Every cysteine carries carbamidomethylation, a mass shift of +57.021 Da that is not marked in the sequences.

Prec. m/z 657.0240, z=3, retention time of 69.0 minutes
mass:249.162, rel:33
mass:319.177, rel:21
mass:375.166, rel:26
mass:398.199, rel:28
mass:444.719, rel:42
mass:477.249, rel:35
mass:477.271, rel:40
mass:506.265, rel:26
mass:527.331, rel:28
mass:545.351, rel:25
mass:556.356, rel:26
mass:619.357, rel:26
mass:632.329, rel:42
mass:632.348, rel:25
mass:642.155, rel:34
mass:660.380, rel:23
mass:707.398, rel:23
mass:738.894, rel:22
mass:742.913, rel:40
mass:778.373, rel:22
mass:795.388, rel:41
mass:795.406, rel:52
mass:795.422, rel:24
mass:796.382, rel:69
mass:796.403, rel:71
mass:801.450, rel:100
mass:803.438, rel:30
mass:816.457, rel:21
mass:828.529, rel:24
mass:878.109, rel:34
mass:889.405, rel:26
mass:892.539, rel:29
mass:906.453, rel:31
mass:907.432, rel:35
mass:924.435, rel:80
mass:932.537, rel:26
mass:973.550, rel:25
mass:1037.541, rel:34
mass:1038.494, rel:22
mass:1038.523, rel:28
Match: SILYLAGTILEYSGGLNGK
Match confidence: 0.90
Mods: none; Calculated monoisotopic mass: 1968.0568 Da; Precursor mass error: -3.4 ppm; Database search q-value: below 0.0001; Species: Chryseobacterium nematophagum
Matched peaks: 398.199 -> y8++; 477.271 -> b4; 632.329 -> y7; 778.373 -> y8-NH3; 795.406 -> y8; 801.450 -> b8-H2O; 907.432 -> y9-NH3; 924.435 -> y9; 932.537 -> b9; 1037.541 -> y10

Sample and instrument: Sample origin: Chryseobacterium nematophagum. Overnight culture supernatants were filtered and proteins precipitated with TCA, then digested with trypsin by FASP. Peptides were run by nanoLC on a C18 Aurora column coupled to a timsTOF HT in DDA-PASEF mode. Digestion enzyme: trypsin. The peptides were measured on timsTOF HT.